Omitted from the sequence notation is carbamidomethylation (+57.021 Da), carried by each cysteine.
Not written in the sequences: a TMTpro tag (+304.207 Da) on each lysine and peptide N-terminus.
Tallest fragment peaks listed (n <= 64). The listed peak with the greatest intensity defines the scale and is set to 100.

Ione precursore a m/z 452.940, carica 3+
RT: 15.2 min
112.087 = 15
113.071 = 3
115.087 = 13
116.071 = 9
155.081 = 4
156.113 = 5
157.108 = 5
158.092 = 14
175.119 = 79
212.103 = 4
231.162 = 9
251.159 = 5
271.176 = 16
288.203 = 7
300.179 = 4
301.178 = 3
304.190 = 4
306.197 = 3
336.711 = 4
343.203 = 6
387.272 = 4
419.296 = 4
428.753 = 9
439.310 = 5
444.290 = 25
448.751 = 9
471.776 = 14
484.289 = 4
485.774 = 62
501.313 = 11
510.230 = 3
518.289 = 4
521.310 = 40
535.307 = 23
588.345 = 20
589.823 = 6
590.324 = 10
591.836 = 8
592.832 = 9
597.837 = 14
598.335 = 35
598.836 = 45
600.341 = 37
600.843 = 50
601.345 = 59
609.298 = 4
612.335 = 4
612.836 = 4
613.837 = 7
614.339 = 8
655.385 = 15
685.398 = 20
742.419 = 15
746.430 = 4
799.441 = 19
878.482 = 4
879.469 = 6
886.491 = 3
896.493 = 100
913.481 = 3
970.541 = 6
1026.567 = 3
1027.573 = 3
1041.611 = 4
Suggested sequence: RPGGPSNVLR
Match confidence: 99%
Runners-up: nothing close
PTMs: only the fixed ones
Elemental formula: C52[13C]7H102N18[15N]2O16
Share of listed intensity explained: 52%
Cleavages seen: 9 of 9
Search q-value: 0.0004
From protein: Vacuolar protein sorting-associated protein 53 homolog (VPS53, Q5VIR6)
Residues: 230-239
Protein's organism: Homo sapiens
Neutral mass: 1355.798 Da
Annotated peaks:
112.087 = 15 (imm(R-NH3))
113.071 = 3 (?)
115.087 = 13 (?)
116.071 = 9 (?)
155.081 = 4 (int. PG)
156.113 = 5 (?)
157.108 = 5 (y1-H2O)
158.092 = 14 (y1-NH3)
175.119 = 79 (y1)
212.103 = 4 (int. PGG)
231.162 = 9 (b1^2)
251.159 = 5 (y4^2)
271.176 = 16 (y2-NH3)
288.203 = 7 (y2)
300.179 = 4 (?)
301.178 = 3 (?)
304.190 = 4 (?)
306.197 = 3 (?)
336.711 = 4 (b4^2)
343.203 = 6 (y6^2)
387.272 = 4 (y3)
419.296 = 4 (?)
428.753 = 9 (b6^2)
439.310 = 5 (?)
444.290 = 25 (?)
448.751 = 9 (y9^2)
471.776 = 14 (?)
484.289 = 4 (y4-NH3)
485.774 = 62 (b7^2)
501.313 = 11 (y4)
510.230 = 3 (int. PGGPSN)
518.289 = 4 (?)
521.310 = 40 (?)
535.307 = 23 (b8^2)
588.345 = 20 (y5)
589.823 = 6 (?)
590.324 = 10 (?)
591.836 = 8 (?)
592.832 = 9 (?)
597.837 = 14 (?)
598.335 = 35 (?)
598.836 = 45 (?)
600.341 = 37 (?)
600.843 = 50 (?)
601.345 = 59 (?)
609.298 = 4 (?)
612.335 = 4 (?)
612.836 = 4 (?)
613.837 = 7 (?)
614.339 = 8 (?)
655.385 = 15 (b4-NH3)
685.398 = 20 (y6)
742.419 = 15 (y7)
746.430 = 4 (?)
799.441 = 19 (y8)
878.482 = 4 (y9-H2O)
879.469 = 6 (y9-NH3)
886.491 = 3 (?)
896.493 = 100 (y9)
913.481 = 3 (?)
970.541 = 6 (b7)
1026.567 = 3 (?)
1027.573 = 3 (?)
1041.611 = 4 (?)

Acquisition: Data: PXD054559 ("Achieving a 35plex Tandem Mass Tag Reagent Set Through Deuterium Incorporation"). The specimen is from Homo sapiens. The sample: material: cells. Peptides were produced with trypsin as the protease. Peptide fragmentation: HCD.